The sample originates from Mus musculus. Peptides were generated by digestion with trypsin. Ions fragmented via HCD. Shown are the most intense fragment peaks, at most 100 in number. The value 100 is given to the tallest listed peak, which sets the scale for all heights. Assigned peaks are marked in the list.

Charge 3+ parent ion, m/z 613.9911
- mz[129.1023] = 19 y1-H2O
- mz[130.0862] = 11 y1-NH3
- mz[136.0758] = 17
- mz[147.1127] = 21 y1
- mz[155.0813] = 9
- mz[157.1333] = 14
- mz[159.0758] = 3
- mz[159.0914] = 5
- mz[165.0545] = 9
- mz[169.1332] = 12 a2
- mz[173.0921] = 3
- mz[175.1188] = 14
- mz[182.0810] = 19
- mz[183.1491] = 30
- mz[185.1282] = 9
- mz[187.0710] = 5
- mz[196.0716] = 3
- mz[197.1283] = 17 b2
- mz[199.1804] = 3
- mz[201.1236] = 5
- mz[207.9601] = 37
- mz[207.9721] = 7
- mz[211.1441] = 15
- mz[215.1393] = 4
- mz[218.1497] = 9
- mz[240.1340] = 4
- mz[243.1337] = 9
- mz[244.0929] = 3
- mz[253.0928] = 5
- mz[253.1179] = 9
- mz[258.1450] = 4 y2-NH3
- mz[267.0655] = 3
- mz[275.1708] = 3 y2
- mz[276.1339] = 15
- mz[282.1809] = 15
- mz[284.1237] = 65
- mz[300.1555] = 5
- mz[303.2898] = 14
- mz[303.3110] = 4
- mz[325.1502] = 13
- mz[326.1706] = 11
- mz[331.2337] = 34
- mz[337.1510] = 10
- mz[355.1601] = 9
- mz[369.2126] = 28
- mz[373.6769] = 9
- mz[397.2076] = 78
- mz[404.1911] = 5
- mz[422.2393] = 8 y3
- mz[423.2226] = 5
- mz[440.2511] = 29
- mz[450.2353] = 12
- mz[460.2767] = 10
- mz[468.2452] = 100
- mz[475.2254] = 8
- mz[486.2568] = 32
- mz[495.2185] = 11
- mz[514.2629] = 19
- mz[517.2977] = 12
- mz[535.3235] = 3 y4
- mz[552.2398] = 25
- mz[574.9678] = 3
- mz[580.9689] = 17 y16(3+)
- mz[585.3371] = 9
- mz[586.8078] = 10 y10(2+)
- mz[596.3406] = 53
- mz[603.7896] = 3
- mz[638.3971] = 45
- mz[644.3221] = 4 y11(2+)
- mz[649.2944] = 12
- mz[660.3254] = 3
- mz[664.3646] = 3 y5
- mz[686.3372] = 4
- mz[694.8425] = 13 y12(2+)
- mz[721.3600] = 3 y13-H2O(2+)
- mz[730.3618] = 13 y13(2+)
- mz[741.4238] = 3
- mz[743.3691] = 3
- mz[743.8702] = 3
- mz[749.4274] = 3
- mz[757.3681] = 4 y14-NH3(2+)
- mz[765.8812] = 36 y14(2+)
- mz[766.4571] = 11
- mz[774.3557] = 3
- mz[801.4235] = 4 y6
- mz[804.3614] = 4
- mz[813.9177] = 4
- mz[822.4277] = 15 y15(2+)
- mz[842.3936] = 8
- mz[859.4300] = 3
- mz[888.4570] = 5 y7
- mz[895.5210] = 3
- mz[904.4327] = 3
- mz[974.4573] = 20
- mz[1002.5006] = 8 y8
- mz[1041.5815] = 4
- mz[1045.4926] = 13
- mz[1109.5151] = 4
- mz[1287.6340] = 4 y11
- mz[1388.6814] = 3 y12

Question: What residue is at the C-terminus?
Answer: It is lysine (K).

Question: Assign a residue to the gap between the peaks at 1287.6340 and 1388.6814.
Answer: A gap of 101.0474 fits threonine (T), residue mass 101.0477.

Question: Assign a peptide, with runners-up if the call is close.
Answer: VPLAATDGLNSHELFQK
Assignment confidence: 99%